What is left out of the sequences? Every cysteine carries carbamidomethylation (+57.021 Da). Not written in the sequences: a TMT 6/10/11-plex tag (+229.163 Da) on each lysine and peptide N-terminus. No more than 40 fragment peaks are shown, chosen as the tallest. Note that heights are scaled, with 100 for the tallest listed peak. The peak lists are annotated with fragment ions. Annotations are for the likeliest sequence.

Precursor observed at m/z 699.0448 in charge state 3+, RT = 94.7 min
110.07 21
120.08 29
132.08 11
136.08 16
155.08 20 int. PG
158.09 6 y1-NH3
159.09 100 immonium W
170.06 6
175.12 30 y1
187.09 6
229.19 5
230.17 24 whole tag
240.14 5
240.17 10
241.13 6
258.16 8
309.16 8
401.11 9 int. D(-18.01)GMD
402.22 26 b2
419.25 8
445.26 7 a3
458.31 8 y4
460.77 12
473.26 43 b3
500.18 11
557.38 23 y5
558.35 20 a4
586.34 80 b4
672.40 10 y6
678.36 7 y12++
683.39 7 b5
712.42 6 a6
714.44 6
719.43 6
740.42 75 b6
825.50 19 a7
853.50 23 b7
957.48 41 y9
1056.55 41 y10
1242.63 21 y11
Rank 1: GDALPGIWVD(-18.01)GMDVLAVR
Certainty: moderate
Alternative assignments: GDALPGIWVDGMD(-18.01)VLAVR [very weak]

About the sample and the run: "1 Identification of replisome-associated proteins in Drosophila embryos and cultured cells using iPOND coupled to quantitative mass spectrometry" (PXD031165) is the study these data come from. The sample was taken from Drosophila melanogaster. Sample details: extract: iPOND streptavidin pull-down of EdU-labelled nascent chromatin; multiplexed conditions: EdU pulse and thymidine chase replicates. Digestion enzyme: trypsin. Precursor fragmentation: HCD.